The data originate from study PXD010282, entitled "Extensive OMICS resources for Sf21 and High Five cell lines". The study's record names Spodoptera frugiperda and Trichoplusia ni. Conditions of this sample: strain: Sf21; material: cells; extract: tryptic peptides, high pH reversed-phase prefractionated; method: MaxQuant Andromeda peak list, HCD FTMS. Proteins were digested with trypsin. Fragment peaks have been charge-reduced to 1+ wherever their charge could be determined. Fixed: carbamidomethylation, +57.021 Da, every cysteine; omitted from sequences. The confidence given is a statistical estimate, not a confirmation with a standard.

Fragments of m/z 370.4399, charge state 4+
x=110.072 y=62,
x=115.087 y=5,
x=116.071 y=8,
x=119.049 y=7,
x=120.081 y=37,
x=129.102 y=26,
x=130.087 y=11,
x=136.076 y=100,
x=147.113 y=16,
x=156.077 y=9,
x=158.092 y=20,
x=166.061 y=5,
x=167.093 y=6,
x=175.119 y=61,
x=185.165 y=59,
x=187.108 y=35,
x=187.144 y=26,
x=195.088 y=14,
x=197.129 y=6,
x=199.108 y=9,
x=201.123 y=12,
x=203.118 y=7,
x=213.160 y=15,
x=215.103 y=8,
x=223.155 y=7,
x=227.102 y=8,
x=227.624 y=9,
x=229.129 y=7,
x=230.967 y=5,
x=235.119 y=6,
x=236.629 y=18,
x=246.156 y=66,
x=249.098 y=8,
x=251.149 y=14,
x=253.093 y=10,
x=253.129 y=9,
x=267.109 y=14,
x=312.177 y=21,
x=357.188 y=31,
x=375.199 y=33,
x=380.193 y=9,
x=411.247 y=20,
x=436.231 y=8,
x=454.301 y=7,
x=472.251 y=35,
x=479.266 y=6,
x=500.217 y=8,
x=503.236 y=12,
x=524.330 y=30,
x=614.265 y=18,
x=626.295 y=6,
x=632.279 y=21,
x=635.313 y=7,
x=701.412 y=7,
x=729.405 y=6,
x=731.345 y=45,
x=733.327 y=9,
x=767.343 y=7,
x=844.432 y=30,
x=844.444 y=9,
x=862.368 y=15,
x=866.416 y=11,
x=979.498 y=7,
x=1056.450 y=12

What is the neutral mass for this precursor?
Taking the proton mass 1.00728 off the m/z and then multiplying by 4 gives 1477.730 Da.

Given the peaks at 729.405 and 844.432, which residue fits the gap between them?
Difference 115.027, in line with aspartate (D) (residue mass 115.027).

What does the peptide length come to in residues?
Number of residues: 12.

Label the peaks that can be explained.
175.12: y1 +R; 246.16: y2 +A; 375.20: y3 +E; 472.25: y4 +P; 236.63: y4++; 635.31: y5 +Y; 213.16: b2 +LV; 479.27: b4 +EH; 729.41: b6 +LH; 844.43: b7 +D; 158.09: y1-NH3; 229.13: y2-NH3; 357.19: y3-H2O; 227.62: y4-H2O++; 185.17: a2; 701.41: a6; 199.11: internal PE-CO; 223.16: internal HL-CO; 227.10: internal PE; 249.10: internal EH-H2O; 251.15: internal HL; 253.09: internal HD; 267.11: internal EH; 380.19: internal EHL; 503.24: internal HLHD; 110.07: H immonium; 136.08: Y immonium

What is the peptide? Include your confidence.
1) LVEHLHDYPEAR 99%

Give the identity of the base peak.
m/z 136.076 is Y immonium: the immonium ion of tyrosine.

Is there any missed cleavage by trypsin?
There are none.